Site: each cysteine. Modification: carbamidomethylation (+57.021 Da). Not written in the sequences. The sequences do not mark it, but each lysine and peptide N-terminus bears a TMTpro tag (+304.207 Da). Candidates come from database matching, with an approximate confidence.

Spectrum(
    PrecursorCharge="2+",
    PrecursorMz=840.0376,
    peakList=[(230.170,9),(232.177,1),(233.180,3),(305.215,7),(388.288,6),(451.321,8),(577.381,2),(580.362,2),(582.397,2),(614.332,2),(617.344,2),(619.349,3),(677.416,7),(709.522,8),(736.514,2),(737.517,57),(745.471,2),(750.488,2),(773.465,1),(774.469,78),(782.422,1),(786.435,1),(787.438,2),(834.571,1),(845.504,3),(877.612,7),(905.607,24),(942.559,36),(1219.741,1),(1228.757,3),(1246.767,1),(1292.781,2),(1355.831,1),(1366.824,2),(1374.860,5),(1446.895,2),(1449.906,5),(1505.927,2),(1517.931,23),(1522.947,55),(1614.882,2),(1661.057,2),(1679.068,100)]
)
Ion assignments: y1 = 451.321; y2 = 580.362; y3 = 677.416; y4 = 774.469; y5 = 845.504; y6 = 942.559; b1 = 737.517; b2 = 834.571; b3 = 905.607; b6 = 1228.757; a1 = 709.522; a3 = 877.612; precursor = 1679.068; whole tag = 305.215
Leading candidate: KPAPPEK
Confidence in the match: near certain, 99%
Theoretical neutral mass: 1678.0599 Da
Error: +0.4 ppm
Share of listed intensity explained: 70%
Backbone bonds with an ion: 6 of 6
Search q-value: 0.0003
Source protein: Titin (TTN, A0A9F5I8Y1)
Location: 8933-8939
Observed mass: 1678.061 Da

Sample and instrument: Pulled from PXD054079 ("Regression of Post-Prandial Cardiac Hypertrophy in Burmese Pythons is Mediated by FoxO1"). Taxonomy: Python bivittatus. The sample: material: heart ventricle tissue; mixed: pooled feeding timepoints (TMT multiplex). Protein cleavage by trypsin. Spectra were acquired on Q Exactive HF-X. Processing: isotope clusters collapsed and converted to charge 1; other peaks left as measured.